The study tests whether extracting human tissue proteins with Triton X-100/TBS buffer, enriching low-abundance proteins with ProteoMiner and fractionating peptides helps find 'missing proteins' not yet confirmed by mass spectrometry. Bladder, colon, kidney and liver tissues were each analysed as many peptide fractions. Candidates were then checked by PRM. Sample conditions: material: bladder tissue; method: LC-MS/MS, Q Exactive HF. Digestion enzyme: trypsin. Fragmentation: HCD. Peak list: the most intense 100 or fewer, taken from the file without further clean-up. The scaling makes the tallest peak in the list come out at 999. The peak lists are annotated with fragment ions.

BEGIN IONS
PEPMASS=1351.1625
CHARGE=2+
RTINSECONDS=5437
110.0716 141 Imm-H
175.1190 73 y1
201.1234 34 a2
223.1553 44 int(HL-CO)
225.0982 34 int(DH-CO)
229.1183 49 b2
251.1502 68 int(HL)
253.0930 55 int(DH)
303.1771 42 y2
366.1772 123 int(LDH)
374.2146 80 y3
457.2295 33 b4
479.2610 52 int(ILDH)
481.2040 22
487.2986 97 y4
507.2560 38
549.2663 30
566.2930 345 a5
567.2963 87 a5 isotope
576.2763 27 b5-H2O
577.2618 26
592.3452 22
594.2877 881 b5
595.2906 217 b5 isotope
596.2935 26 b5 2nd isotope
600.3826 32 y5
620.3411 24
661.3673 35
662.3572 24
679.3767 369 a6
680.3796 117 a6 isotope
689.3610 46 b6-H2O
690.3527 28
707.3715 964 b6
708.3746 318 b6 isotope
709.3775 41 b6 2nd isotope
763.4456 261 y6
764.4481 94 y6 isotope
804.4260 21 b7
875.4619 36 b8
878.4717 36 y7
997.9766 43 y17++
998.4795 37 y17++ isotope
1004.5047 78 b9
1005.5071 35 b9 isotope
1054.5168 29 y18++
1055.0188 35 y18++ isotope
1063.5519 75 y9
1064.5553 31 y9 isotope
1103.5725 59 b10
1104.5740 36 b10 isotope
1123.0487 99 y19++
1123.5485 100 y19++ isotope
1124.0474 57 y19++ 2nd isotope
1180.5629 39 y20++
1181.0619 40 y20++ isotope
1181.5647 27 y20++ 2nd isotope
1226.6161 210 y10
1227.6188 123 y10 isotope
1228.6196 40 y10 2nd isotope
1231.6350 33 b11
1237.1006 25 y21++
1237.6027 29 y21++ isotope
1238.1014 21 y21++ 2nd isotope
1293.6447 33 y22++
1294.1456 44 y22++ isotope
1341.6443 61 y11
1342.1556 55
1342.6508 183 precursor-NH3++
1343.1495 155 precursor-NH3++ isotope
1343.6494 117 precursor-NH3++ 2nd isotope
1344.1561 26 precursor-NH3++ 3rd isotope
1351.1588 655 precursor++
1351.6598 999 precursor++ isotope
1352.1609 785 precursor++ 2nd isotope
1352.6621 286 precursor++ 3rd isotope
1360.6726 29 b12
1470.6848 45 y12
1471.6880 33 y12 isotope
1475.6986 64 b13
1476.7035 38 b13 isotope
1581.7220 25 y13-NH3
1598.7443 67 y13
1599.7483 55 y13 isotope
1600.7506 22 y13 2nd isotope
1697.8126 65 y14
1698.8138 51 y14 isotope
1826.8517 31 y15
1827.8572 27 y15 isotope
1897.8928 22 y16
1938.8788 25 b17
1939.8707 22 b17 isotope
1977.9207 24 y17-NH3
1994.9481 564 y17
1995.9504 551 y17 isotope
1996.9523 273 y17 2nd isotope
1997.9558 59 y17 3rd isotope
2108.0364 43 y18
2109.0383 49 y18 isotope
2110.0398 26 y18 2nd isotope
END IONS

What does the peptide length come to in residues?
Length: 23 residues.

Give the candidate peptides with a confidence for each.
{"DILDHLPAEVQEDYGQDYILAQR": "very strong"}

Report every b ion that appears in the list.
b2, b4, b5, b6, b7, b8, b9, b10, b11, b12, b13 and b17.

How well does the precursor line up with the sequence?
By calculation the m/z is 1351.1588, which means an error of +2.7 ppm.

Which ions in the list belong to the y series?
y1, y2, y3, y4, y5, y6, y7, y9, y10, y11, y12, y13, y14, y15, y16, y17, y18, y19, y20, y21 and y22.

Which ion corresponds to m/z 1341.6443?
Ion: y11. m/z: 1341.6443. Corresponds to the last 11 residues (DYGQDYILAQR), charge 1+.